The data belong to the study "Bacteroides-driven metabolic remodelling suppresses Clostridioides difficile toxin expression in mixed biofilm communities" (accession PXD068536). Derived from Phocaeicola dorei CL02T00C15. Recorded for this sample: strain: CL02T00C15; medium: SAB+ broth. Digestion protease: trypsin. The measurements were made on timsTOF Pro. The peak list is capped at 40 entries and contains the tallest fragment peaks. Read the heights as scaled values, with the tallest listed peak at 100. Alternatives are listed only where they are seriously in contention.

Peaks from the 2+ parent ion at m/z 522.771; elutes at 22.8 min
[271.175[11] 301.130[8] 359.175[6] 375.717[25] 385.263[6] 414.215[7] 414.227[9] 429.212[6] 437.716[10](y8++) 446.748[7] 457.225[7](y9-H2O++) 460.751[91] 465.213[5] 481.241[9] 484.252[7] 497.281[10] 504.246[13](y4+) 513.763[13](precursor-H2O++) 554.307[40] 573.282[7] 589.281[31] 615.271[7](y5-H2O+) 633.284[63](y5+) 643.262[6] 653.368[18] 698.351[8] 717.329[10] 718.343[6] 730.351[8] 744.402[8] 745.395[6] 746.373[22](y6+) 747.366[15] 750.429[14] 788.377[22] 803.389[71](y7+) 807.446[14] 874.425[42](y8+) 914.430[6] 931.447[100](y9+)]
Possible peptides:
* IGAGLEENNK (confidence 99%)
Mods: none; Molecular formula: C43H73N13O17; Backbone bonds with an ion: 6 of 9; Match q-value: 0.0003; From protein: SusD/RagB family nutrient-binding outer membrane lipoprotein (E1J06_18920, A0A4R4HEP0); Taxon: Phocaeicola dorei; Stretches of unproven order: E7-K10